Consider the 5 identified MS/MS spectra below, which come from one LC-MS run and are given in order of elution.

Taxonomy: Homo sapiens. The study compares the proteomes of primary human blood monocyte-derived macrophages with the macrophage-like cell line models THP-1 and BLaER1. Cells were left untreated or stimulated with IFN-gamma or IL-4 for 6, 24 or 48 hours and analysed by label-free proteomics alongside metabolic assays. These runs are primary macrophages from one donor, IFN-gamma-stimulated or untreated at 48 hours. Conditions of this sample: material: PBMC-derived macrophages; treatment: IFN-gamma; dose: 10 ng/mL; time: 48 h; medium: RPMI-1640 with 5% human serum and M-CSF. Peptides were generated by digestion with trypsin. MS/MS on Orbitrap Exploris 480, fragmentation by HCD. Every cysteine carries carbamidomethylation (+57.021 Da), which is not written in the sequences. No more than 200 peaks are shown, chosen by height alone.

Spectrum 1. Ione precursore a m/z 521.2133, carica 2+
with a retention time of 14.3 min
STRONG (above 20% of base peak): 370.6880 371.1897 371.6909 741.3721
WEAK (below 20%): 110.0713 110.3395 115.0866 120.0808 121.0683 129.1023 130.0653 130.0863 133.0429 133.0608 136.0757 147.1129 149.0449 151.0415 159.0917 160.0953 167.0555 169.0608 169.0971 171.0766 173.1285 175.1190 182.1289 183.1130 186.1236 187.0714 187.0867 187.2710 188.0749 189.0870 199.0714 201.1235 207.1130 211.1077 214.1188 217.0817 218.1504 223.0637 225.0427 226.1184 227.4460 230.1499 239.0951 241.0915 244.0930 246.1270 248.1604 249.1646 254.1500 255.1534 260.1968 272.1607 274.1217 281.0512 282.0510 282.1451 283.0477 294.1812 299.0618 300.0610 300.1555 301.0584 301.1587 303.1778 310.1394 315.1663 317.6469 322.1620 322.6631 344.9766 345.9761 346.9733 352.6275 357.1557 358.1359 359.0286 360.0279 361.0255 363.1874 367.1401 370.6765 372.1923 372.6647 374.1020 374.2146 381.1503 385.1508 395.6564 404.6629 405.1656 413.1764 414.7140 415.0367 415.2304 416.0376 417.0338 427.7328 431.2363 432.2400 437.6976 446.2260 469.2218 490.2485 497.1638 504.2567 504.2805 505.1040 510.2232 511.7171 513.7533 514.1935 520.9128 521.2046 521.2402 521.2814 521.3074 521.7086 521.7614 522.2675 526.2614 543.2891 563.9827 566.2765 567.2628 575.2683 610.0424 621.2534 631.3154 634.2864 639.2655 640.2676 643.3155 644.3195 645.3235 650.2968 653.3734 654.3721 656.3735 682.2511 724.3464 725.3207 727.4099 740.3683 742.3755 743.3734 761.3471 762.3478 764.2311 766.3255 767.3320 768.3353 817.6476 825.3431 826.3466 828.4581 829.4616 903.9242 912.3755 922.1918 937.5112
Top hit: ESWEM(ox)DTK
Confidence in the match: secure, 99%
Other contenders: none
Annotation: 129.1023 y1-H2O, 130.0863 y1-NH3, 147.1129 y1, 159.0917 imm(W), 160.0953 imm(W) M+1, 189.0870 a2, 199.0714 b2-H2O, 217.0817 b2, 230.1499 y2-H2O, 248.1604 y2, 249.1646 y2 M+1, 363.1874 y3, 385.1508 b3-H2O, 404.6629 y6-NH3++, 405.1656 y6-NH3++ M+1, 413.1764 y6++, 446.2260 y4-CH4SO, 510.2232 y4, 514.1935 b4-H2O, 575.2683 y5-CH4SO, 621.2534 y5-H2O, 639.2655 y5, 640.2676 y5 M+1, 761.3471 y6-CH4SO, 762.3478 y6-CH4SO M+1, 825.3431 y6, 826.3466 y6 M+1, 912.3755 y7
Probable co-eluting peptide: EGIPPDQQR (2+), giving 175.1190 y1, 187.0714 b2, 300.1555 b3, 303.1778 y2, 431.2363 y3, 643.3155 y5, 740.3683 y6

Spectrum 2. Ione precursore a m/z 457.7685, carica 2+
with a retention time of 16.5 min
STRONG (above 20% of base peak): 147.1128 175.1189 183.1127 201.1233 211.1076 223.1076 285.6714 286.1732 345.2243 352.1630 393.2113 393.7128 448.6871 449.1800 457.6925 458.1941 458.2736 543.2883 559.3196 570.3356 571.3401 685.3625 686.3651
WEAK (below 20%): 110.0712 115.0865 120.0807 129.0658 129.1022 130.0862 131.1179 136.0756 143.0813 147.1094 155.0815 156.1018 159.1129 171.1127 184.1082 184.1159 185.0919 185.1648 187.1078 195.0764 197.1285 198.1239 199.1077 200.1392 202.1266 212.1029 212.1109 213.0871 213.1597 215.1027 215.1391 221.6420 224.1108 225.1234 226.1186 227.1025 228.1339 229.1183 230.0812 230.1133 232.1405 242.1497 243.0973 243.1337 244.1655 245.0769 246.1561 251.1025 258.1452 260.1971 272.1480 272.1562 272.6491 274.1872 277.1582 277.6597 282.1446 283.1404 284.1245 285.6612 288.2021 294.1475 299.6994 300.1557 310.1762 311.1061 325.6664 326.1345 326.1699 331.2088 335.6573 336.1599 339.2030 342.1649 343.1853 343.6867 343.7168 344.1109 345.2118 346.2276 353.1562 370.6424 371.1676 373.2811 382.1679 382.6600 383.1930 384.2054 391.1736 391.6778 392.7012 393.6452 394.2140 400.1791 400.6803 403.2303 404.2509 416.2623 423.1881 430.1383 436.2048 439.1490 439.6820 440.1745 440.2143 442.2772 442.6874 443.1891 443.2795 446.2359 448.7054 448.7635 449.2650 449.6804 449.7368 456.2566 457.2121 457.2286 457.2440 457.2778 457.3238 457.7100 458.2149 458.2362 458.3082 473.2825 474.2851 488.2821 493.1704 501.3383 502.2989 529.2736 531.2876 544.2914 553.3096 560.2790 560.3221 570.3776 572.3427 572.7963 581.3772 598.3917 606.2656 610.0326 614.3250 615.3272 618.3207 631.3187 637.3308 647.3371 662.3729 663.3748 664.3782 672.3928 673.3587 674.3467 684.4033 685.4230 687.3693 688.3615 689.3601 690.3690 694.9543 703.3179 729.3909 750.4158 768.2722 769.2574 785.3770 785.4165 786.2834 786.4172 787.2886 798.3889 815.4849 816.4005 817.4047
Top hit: QTSPQLLK
Confidence in the match: probable, 90%
Other contenders: none
Annotation: 129.1022 y1-H2O, 130.0862 y1-NH3, 147.1128 y1, 212.1029 b2-H2O, 213.0871 b2-NH3, 230.1133 b2, 260.1971 y2, 299.6994 y5++, 373.2811 y3, 448.7635 prec-H2O++, 449.2650 prec-H2O++ M+1, 501.3383 y4, 598.3917 y5, 637.3308 b6-H2O, 685.4230 y6, 750.4158 b7-H2O
Probable co-eluting peptide: GAPEGVIDR (2+), giving 129.0658 b2, 175.1189 y1, 226.1186 b3, 403.2303 y3, 502.2989 y4, 559.3196 y5, 688.3615 y6, 785.4165 y7

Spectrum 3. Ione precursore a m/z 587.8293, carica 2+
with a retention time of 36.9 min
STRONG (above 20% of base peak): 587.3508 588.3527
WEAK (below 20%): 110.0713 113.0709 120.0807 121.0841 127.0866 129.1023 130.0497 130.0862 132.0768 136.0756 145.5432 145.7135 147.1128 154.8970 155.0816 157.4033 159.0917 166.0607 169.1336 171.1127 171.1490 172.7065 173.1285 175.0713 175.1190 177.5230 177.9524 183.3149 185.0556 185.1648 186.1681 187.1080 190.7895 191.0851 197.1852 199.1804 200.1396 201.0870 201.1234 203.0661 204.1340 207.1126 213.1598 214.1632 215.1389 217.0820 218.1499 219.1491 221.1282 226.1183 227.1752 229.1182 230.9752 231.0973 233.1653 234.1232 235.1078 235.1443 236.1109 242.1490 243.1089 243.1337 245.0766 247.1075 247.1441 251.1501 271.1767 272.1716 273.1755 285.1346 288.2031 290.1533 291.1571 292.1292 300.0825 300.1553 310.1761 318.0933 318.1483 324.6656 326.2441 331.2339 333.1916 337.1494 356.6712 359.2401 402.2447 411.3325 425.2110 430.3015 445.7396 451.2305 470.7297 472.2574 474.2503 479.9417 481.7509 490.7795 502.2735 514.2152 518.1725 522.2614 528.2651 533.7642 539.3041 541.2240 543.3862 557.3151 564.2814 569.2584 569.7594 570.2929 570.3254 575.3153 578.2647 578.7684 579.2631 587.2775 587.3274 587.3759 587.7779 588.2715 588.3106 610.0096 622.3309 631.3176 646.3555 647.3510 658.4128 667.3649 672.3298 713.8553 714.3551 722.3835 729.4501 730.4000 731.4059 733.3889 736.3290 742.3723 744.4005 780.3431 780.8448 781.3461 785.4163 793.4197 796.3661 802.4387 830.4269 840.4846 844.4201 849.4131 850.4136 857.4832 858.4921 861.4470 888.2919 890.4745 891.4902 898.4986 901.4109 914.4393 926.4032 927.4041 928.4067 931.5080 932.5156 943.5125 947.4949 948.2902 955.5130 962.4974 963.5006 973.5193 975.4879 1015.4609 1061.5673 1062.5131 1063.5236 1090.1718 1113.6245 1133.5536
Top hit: IVLLGDM(ox)NVGK
Confidence in the match: secure, 98%
Other contenders: none
Annotation: 129.1023 y1-H2O, 130.0862 y1-NH3, 147.1128 y1, 185.1648 a2, 186.1681 a2 M+1, 187.1080 y2-NH3, 204.1340 y2, 213.1598 b2, 214.1632 b2 M+1, 326.2441 b3, 425.2110 y8++, 481.7509 y9++, 564.2814 y5, 672.3298 y7-CH4SO, 736.3290 y7, 785.4163 y8-CH4SO, 849.4131 y8, 850.4136 y8 M+1, 898.4986 y9-CH4SO, 962.4974 y9, 963.5006 y9 M+1, 1061.5673 y10
Probable co-eluting peptide: DSDEADLVLAK (2+), giving 203.0661 b2, 218.1499 y2, 318.0933 b3, 331.2339 y3, 430.3015 y4, 518.1725 b5, 543.3862 y5, 658.4128 y6, 729.4501 y7, 858.4921 y8, 973.5193 y9

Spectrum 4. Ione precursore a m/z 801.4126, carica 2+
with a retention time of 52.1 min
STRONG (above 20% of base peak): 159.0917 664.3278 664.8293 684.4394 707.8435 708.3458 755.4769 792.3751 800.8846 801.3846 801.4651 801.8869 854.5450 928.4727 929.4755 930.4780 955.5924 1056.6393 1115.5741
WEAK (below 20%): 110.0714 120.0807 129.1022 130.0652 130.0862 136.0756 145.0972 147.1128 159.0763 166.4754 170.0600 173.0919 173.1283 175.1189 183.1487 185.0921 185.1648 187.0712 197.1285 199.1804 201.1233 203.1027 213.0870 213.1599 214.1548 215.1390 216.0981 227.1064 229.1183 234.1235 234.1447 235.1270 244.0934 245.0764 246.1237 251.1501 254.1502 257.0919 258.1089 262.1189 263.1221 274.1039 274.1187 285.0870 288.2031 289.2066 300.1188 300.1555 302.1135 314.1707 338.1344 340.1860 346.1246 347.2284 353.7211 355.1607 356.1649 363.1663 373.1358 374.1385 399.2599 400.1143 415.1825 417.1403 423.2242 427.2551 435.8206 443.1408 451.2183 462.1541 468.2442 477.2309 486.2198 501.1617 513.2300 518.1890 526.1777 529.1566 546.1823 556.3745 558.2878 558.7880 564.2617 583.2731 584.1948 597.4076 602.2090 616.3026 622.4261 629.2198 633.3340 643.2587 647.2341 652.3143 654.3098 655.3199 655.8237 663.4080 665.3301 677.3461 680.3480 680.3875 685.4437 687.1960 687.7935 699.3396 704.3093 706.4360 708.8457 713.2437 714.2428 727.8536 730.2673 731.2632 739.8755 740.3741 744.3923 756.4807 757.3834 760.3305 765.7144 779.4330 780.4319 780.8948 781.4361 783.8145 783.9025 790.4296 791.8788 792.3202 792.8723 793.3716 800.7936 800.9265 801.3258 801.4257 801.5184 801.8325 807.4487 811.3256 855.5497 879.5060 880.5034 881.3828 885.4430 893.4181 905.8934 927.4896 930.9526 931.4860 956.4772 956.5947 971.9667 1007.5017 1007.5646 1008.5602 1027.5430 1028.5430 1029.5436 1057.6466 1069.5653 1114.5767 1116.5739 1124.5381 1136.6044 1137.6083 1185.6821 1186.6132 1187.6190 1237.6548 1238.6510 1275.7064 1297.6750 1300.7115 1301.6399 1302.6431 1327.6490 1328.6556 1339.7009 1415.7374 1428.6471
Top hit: WDDETTVASPVILR
Confidence in the match: secure, 99%
Other contenders: none
Annotation: 159.0917 imm(W), 175.1189 y1, 274.1187 a2, 288.2031 y2, 289.2066 y2 M+1, 302.1135 b2, 346.1246 internal-DET, 417.1403 b3, 518.1890 a4, 546.1823 b4, 597.4076 y5, 629.2198 b5-H2O, 647.2341 b5, 684.4394 y6, 685.4437 y6 M+1, 730.2673 b6-H2O, 755.4769 y7, 756.4807 y7 M+1, 854.5450 y8, 855.5497 y8 M+1, 955.5924 y9, 956.5947 y9 M+1, 1056.6393 y10, 1057.6466 y10 M+1, 1185.6821 y11, 1300.7115 y12, 1415.7374 y13

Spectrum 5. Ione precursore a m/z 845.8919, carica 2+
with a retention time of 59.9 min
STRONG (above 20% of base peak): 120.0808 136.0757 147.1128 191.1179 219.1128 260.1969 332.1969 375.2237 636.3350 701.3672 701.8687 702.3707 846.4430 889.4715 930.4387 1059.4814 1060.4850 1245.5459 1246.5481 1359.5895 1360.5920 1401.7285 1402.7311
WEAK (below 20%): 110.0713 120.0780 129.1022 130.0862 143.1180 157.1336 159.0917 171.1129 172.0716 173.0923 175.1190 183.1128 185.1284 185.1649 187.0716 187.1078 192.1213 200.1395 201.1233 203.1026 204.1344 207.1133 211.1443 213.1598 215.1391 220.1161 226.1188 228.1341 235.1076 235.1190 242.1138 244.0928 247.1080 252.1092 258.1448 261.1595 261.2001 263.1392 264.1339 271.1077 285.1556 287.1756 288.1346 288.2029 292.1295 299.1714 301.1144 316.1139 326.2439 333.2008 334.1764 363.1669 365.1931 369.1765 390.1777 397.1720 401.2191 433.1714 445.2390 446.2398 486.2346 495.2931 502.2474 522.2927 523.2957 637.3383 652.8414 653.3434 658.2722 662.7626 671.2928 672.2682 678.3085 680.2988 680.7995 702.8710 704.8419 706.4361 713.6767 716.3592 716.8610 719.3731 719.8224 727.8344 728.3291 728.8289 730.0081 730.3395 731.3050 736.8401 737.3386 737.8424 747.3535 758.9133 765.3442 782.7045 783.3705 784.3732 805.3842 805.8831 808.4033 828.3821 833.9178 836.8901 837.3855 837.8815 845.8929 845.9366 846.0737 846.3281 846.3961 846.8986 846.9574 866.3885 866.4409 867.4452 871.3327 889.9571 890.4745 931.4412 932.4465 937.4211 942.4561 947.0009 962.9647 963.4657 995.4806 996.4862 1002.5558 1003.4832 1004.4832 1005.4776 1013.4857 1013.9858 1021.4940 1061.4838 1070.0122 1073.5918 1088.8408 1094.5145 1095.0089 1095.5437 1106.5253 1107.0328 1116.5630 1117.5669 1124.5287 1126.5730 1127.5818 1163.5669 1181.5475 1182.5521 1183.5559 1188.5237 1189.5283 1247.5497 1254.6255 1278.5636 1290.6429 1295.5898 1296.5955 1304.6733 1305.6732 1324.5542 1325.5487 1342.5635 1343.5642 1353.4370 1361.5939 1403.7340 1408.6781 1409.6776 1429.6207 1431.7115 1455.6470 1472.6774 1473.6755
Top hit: FALNGEEFM(ox)NFDLK
Confidence in the match: secure, 99%
Other contenders: none
Annotation: 120.0808 imm(F), 129.1022 y1-H2O, 130.0862 y1-NH3, 147.1128 y1, 157.1336 internal-AL-CO, 172.0716 internal-NG, 185.1284 internal-AL, 187.0716 internal-GE, 191.1179 a2, 192.1213 a2 M+1, 200.1395 internal-LN-CO, 219.1128 b2, 220.1161 b2 M+1, 228.1341 internal-LN, 260.1969 y2, 261.2001 y2 M+1, 285.1556 internal-LNG, 299.1714 internal-ALN, 301.1144 internal-NGE, 316.1139 internal-GEE, 332.1969 b3, 333.2008 b3 M+1, 375.2237 y3, 446.2398 b4, 486.2346 b5-NH3, 522.2927 y4, 523.2957 y4 M+1, 636.3350 y5, 637.3383 y5 M+1, 671.2928 y11-H2O++, 680.2988 y11++, 680.7995 y11++ M+1, 704.8419 y12-CH4SO++, 719.3731 y6-CH4SO, 727.8344 y12-H2O++, 736.8401 y12++, 737.3386 y12++ M+1, 737.8424 y12++ M+2, 783.3705 y6, 784.3732 y6 M+1, 836.8901 prec-H2O++, 837.3855 prec-NH3++, 837.8815 prec-NH3++ M+1, 845.8929 prec++, 866.4409 y7-CH4SO, 867.4452 y7-CH4SO M+1, 930.4387 y7, 931.4412 y7 M+1, 932.4465 y7 M+2, 995.4806 y8-CH4SO, 996.4862 y8-CH4SO M+1, 1059.4814 y8, 1060.4850 y8 M+1, 1061.4838 y8 M+2, 1124.5287 y9-CH4SO, 1181.5475 y10-CH4SO, 1182.5521 y10-CH4SO M+1, 1183.5559 y10-CH4SO M+2, 1188.5237 y9, 1189.5283 y9 M+1, 1245.5459 y10, 1246.5481 y10 M+1, 1247.5497 y10 M+2, 1295.5898 y11-CH4SO, 1296.5955 y11-CH4SO M+1, 1342.5635 y11-NH3, 1343.5642 y11-NH3 M+1, 1359.5895 y11, 1360.5920 y11 M+1, 1361.5939 y11 M+2, 1408.6781 y12-CH4SO, 1409.6776 y12-CH4SO M+1, 1455.6470 y12-NH3, 1472.6774 y12, 1473.6755 y12 M+1